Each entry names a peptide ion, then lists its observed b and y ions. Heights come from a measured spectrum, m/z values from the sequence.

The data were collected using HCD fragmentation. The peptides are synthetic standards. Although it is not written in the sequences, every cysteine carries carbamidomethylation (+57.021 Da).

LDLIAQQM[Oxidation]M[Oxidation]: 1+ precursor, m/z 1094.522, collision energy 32
m/z 166.053 intensidad 47.0 [y1+]
m/z 229.118 intensidad 19.0 [b2+]
m/z 313.089 intensidad 100.0 [y2+]
m/z 342.202 intensidad 85.0 [b3+]
m/z 441.147 intensidad 61.0 [y3+]
m/z 455.286 intensidad 19.0 [b4+]
m/z 526.324 intensidad 18.0 [b5+]
m/z 569.206 intensidad 17.0 [y4+]
m/z 640.243 intensidad 31.0 [y5+]
m/z 654.382 intensidad 15.0 [b6+]
m/z 753.327 intensidad 6.0 [y6+]
m/z 782.441 intensidad 10.0 [b7+]
m/z 866.411 intensidad 3.0 [y7+]
m/z 929.476 intensidad 3.0 [b8+]

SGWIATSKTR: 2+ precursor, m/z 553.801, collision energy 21
m/z 175.119 intensidad 5.0 [y1+]
m/z 276.167 intensidad 7.0 [y2+]
m/z 331.140 intensidad 80.0 [b3+]
m/z 332.193 intensidad 3.0 [y6++]
m/z 388.735 intensidad 23.0 [y7++]
m/z 404.262 intensidad 4.0 [y3+]
m/z 444.224 intensidad 25.0 [b4+]
m/z 481.775 intensidad 39.0 [y8++]
m/z 491.294 intensidad 15.0 [y4+]
m/z 510.285 intensidad 13.0 [y9++]
m/z 515.261 intensidad 17.0 [b5+]
m/z 592.341 intensidad 48.0 [y5+]
m/z 616.309 intensidad 4.0 [b6+]
m/z 663.378 intensidad 100.0 [y6+]
m/z 776.462 intensidad 40.0 [y7+]
m/z 932.484 intensidad 3.0 [b9+]
m/z 962.542 intensidad 2.0 [y8+]

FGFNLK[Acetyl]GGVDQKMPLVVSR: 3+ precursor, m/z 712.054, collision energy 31
m/z 175.119 intensidad 6.0 [y1+]
m/z 205.097 intensidad 15.0 [b2+]
m/z 262.151 intensidad 5.0 [y2+]
m/z 335.716 intensidad 9.0 [y6++]
m/z 352.166 intensidad 6.0 [b3+]
m/z 361.219 intensidad 12.0 [y3+]
m/z 375.203 intensidad 2.0 [b6++]
m/z 432.224 intensidad 8.0 [b8++]
m/z 460.288 intensidad 10.0 [y4+]
m/z 466.208 intensidad 6.0 [b4+]
m/z 529.313 intensidad 3.0 [y9++]
m/z 573.372 intensidad 3.0 [y5+]
m/z 579.293 intensidad 6.0 [b5+]
m/z 586.826 intensidad 3.0 [y10++]
m/z 664.871 intensidad 7.0 [y12++]
m/z 670.425 intensidad 100.0 [y6+]
m/z 693.382 intensidad 48.0 [y13++]
m/z 749.398 intensidad 4.0 [b6+]
m/z 778.435 intensidad 53.0 [y14++]
m/z 801.465 intensidad 39.0 [y7+]
m/z 834.977 intensidad 24.0 [y15++]
m/z 891.998 intensidad 22.0 [y16++]
m/z 929.560 intensidad 13.0 [y8+]
m/z 965.533 intensidad 8.0 [y17++]
m/z 994.043 intensidad 14.0 [y18++]
m/z 1057.619 intensidad 16.0 [y9+]
m/z 1172.646 intensidad 12.0 [y10+]
m/z 1385.757 intensidad 10.0 [y13+]

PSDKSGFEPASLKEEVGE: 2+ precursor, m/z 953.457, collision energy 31
m/z 148.060 intensidad 8.0 [y1+]
m/z 185.092 intensidad 12.0 [b2+]
m/z 205.082 intensidad 18.7 [y2+]
m/z 300.119 intensidad 42.7 [b3+]
m/z 304.150 intensidad 13.3 [y3+]
m/z 428.214 intensidad 65.3 [b4+]
m/z 433.193 intensidad 5.3 [y4+]
m/z 508.738 intensidad 1.3 [b10++]
m/z 515.246 intensidad 29.3 [b5+]
m/z 552.254 intensidad 4.0 [b11++]
m/z 562.235 intensidad 5.3 [y5+]
m/z 572.267 intensidad 13.3 [b6+]
m/z 608.796 intensidad 2.7 [b12++]
m/z 672.843 intensidad 8.0 [b13++]
m/z 690.330 intensidad 38.7 [y6+]
m/z 719.336 intensidad 37.3 [b7+]
m/z 737.365 intensidad 32.0 [b14++]
m/z 801.886 intensidad 60.0 [b15++]
m/z 803.415 intensidad 16.0 [y7+]
m/z 803.902 intensidad 10.7 [y15++]
m/z 848.378 intensidad 100.0 [b8+]
m/z 851.420 intensidad 57.3 [b16++]
m/z 861.415 intensidad 5.3 [y16++]
m/z 879.931 intensidad 17.3 [b17++]
m/z 890.447 intensidad 16.0 [y8+]
m/z 904.931 intensidad 6.7 [y17++]
m/z 961.484 intensidad 4.0 [y9+]
m/z 1016.468 intensidad 14.7 [b10+]
m/z 1058.536 intensidad 61.3 [y10+]
m/z 1103.500 intensidad 12.0 [b11+]
m/z 1187.579 intensidad 13.3 [y11+]
m/z 1216.584 intensidad 21.3 [b12+]
m/z 1334.647 intensidad 2.7 [y12+]
m/z 1344.679 intensidad 6.7 [b13+]
m/z 1391.669 intensidad 9.3 [y13+]
m/z 1473.722 intensidad 4.0 [b14+]
m/z 1478.701 intensidad 13.3 [y14+]
m/z 1606.796 intensidad 1.3 [y15+]

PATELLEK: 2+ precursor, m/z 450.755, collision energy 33
m/z 147.113 intensidad 80.0 [y1+]
m/z 169.097 intensidad 60.0 [b2+]
m/z 270.145 intensidad 21.0 [b3+]
m/z 276.155 intensidad 47.0 [y2+]
m/z 389.239 intensidad 48.0 [y3+]
m/z 399.187 intensidad 38.0 [b4+]
m/z 502.324 intensidad 40.0 [y4+]
m/z 512.271 intensidad 34.0 [b5+]
m/z 625.356 intensidad 5.0 [b6+]
m/z 631.366 intensidad 19.0 [y5+]
m/z 732.414 intensidad 84.0 [y6+]
m/z 754.398 intensidad 2.0 [b7+]
m/z 803.451 intensidad 100.0 [y7+]